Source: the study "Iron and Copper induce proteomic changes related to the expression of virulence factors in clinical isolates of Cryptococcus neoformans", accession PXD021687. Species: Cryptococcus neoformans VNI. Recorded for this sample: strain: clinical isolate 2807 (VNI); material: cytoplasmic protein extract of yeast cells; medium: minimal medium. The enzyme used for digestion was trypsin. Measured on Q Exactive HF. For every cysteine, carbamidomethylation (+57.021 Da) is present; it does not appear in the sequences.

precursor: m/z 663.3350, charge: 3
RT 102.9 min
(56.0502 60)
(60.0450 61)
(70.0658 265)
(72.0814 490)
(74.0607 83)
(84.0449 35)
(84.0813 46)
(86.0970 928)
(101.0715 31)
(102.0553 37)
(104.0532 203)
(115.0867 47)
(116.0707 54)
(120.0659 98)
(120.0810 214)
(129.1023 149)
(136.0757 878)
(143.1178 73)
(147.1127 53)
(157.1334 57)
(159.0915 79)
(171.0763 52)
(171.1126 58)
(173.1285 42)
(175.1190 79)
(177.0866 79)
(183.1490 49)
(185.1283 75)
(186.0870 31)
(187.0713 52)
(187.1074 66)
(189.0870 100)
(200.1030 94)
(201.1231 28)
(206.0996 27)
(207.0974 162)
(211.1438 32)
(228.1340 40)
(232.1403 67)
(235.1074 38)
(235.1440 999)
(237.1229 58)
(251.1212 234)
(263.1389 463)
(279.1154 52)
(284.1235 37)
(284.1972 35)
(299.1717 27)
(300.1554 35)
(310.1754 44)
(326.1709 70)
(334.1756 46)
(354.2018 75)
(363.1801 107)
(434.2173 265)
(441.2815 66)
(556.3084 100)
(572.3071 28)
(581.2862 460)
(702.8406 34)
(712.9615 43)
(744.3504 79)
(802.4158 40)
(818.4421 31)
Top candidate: YVAQKLDPLDTYFAMGR (99%)
Modified residues: none
Theoretical neutral mass: 1986.9873 Da
Error: -2.1 ppm
Explained intensity: 73%
Bond coverage: 10 of 16
Precursor neutral mass: 1986.983 Da
Peak identities:
(56.0502 60) <unassigned>
(60.0450 61) <unassigned>
(70.0658 265) <immonium P>
(72.0814 490) <immonium V>
(74.0607 83) <immonium T>
(84.0449 35) <immonium Q-NH3>
(84.0813 46) <immonium K-NH3>
(86.0970 928) <immonium L/I>
(101.0715 31) <immonium Q>
(102.0553 37) <unassigned>
(104.0532 203) <immonium M>
(115.0867 47) <unassigned>
(116.0707 54) <unassigned>
(120.0659 98) <unassigned>
(120.0810 214) <immonium F>
(129.1023 149) <unassigned>
(136.0757 878) <immonium Y>
(143.1178 73) <internal VA-CO>
(147.1127 53) <unassigned>
(157.1334 57) <unassigned>
(159.0915 79) <unassigned>
(171.0763 52) <unassigned>
(171.1126 58) <internal VA>
(173.1285 42) <unassigned>
(175.1190 79) <y1>
(177.0866 79) <unassigned>
(183.1490 49) <internal PL-CO>
(185.1283 75) <unassigned>
(186.0870 31) <unassigned>
(187.0713 52) <unassigned>
(187.1074 66) <unassigned>
(189.0870 100) <unassigned>
(200.1030 94) <internal AQ>
(201.1231 28) <unassigned>
(206.0996 27) <unassigned>
(207.0974 162) <unassigned>
(211.1438 32) <internal PL>
(228.1340 40) <unassigned>
(232.1403 67) <y2>
(235.1074 38) <unassigned>
(235.1440 999) <a2>
(237.1229 58) <unassigned>
(251.1212 234) <unassigned>
(263.1389 463) <b2>
(279.1154 52) <unassigned>
(284.1235 37) <unassigned>
(284.1972 35) <unassigned>
(299.1717 27) <internal VAQ>
(300.1554 35) <unassigned>
(310.1754 44) <unassigned>
(326.1709 70) <internal LDP>
(334.1756 46) <b3>
(354.2018 75) <unassigned>
(363.1801 107) <y3>
(434.2173 265) <y4>
(441.2815 66) <internal AQKL>
(556.3084 100) <unassigned>
(572.3071 28) <b10++>
(581.2862 460) <y5>
(702.8406 34) <unassigned>
(712.9615 43) <unassigned>
(744.3504 79) <y6>
(802.4158 40) <unassigned>
(818.4421 31) <b7>